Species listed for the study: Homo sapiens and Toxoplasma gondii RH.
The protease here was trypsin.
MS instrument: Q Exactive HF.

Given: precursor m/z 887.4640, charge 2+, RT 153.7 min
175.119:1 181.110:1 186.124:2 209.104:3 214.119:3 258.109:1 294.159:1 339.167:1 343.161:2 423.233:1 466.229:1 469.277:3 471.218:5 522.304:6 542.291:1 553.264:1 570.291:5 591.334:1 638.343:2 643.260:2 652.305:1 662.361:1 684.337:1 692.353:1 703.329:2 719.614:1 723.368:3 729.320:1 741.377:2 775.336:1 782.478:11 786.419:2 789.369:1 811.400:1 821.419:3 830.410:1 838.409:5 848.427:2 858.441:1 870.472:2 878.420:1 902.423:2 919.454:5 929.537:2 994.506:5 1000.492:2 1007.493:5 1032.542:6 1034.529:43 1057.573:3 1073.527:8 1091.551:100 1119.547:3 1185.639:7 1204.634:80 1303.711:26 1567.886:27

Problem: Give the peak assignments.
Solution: 175.119 = y1+ | 423.233 = y3+ | 522.304 = y4+ | 838.409 = y7+ | 1034.529 = y9+ | 1091.551 = y10+ | 1204.634 = y11+ | 1303.711 = y12+ | 214.119 = b2+ | 343.161 = b3+ | 471.218 = b4+ | 570.291 = b5+ | 553.264 = b5-NH3+ | 723.368 = b7-NH3+ | 1032.542 = b10-H2O+ | 186.124 = a2+ | 542.291 = a5+ | 258.109 = internal EQ

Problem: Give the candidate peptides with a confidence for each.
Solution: NVEQVLGPVNSDVFTR
Confidence: near certain

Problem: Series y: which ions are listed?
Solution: y1, y3, y4, y7, y9, y10, y11 and y12.

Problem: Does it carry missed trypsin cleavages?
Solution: There are none.

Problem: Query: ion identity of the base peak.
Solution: The peak at m/z 1091.551 belongs to y10+, i.e. the last 10 residues (GPVNSDVFTR), charge 1+.

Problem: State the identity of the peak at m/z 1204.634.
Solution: m/z 1204.634, ion y11+, the last 11 residues (LGPVNSDVFTR), charge 1+.